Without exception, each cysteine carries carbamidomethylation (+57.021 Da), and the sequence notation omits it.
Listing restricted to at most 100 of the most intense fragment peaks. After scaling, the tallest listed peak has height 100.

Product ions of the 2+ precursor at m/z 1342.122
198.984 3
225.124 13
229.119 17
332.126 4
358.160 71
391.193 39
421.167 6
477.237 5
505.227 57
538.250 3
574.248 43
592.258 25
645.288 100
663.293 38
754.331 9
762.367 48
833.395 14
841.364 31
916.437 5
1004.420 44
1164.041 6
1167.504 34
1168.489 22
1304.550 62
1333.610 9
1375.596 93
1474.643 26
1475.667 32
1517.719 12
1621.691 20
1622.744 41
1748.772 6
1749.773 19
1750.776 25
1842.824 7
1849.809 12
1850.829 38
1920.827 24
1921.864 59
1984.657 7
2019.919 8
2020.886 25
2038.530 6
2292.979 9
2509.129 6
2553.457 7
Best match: [+42.0106]-SLDFSAVATQFVAHYYSTFDTDR 99%
Mods: acetylation on the N-terminus | Formula: C122H171N29O40 | Explained intensity: 78% | Cleavages seen: 16 of 22 | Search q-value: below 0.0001 | Measured neutral mass: 2682.229 Da | Stretches of unproven order: S1-D3, Q10-F11, T18-D20, T21-D22
Annotated peaks: y3 = 391.193 | y6 = 754.331 | y7 = 841.364 | y8 = 1004.420 | y9 = 1167.504 | y10 = 1304.550 | y11 = 1375.596 | y12 = 1474.643 | y14 = 1749.773 | y15 = 1850.829 | y16 = 1921.864 | b3 = 358.160 | b4 = 505.227 | b5 = 592.258 | b6 = 663.293 | b7 = 762.367 | b8 = 833.395 | b22 = 2509.129 | b2-H2O = 225.124 | b5-H2O = 574.248 | b6-H2O = 645.288 | b9-H2O = 916.437 | precursor-NH3 2+ = 1333.610 | int(LD) = 229.119 | int(DFSA) = 421.167 | y14 M+1 = 1750.776

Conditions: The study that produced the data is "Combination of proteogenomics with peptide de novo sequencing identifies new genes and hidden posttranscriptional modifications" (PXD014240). Species sampled: Sordaria macrospora. Recorded for this sample: strain: R19027 (wild type); genotype: wild type; genome: PRJNA391581; material: mycelium; time: 7 days; medium: BMM liquid medium; method: trypsin digestion, pH 8. Peptides were produced with trypsin as the protease.